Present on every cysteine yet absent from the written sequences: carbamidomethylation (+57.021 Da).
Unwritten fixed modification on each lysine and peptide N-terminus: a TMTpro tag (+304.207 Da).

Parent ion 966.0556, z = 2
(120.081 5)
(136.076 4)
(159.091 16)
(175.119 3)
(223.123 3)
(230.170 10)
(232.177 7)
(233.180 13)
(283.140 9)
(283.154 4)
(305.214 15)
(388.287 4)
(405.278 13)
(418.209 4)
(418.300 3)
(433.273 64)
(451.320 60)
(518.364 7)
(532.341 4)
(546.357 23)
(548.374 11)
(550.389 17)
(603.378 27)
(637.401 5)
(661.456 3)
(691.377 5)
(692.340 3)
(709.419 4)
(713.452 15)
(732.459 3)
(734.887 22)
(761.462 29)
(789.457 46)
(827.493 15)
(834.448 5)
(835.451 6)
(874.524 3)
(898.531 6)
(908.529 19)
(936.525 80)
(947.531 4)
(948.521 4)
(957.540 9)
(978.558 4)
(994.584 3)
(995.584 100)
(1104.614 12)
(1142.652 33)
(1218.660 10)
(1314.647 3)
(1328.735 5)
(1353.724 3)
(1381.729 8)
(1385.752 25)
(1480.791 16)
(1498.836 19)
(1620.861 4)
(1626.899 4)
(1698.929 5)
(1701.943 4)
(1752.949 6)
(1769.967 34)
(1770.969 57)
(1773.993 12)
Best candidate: QIGWFPANYVK
Conf.: secure, 99%
Modified residues: only the fixed ones | Formula: C81[13C]14H141N17[15N]4O21 | Theoretical neutral mass: 1930.0962 Da | Precursor mass error: +0.2 ppm | Share of listed intensity explained: 73% | Backbone bonds with an ion: 10 of 10 | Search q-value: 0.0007 | Source protein: Intersectin-1 (Itsn1, Q9Z0R4) | Location: 1117-1127 | Taxon: Mus musculus | Residues the ladder does not order: none
Assignments:
(120.081 5) (imm F)
(136.076 4) (imm Y)
(159.091 16) (imm W)
(175.119 3) (?)
(223.123 3) (?)
(230.170 10) (?)
(232.177 7) (?)
(233.180 13) (?)
(283.140 9) (internal PAN)
(283.154 4) (?)
(305.214 15) (intact tag)
(388.287 4) (?)
(405.278 13) (a1)
(418.209 4) (?)
(418.300 3) (?)
(433.273 64) (b1)
(451.320 60) (y1)
(518.364 7) (a2)
(532.341 4) (?)
(546.357 23) (b2)
(548.374 11) (?)
(550.389 17) (y2)
(603.378 27) (b3)
(637.401 5) (?)
(661.456 3) (?)
(691.377 5) (?)
(692.340 3) (?)
(709.419 4) (?)
(713.452 15) (y3)
(732.459 3) (?)
(734.887 22) (?)
(761.462 29) (a4)
(789.457 46) (b4)
(827.493 15) (y4)
(834.448 5) (?)
(835.451 6) (?)
(874.524 3) (?)
(898.531 6) (y5)
(908.529 19) (a5)
(936.525 80) (b5)
(947.531 4) (?)
(948.521 4) (?)
(957.540 9) (parent-NH3^2)
(978.558 4) (y6-NH3)
(994.584 3) (?)
(995.584 100) (y6)
(1104.614 12) (b7)
(1142.652 33) (y7)
(1218.660 10) (b8)
(1314.647 3) (?)
(1328.735 5) (y8)
(1353.724 3) (a9)
(1381.729 8) (b9)
(1385.752 25) (y9)
(1480.791 16) (b10)
(1498.836 19) (y10)
(1620.861 4) (?)
(1626.899 4) (?)
(1698.929 5) (?)
(1701.943 4) (?)
(1752.949 6) (?)
(1769.967 34) (?)
(1770.969 57) (?)
(1773.993 12) (?)

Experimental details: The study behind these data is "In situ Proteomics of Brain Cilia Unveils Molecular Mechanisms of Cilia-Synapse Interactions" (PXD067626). Material from Mus musculus was analysed. Recorded for this sample: extract: streptavidin-enriched biotinylated proteins; fraction: fraction 11. Enzyme: trypsin. Fragmented using HCD.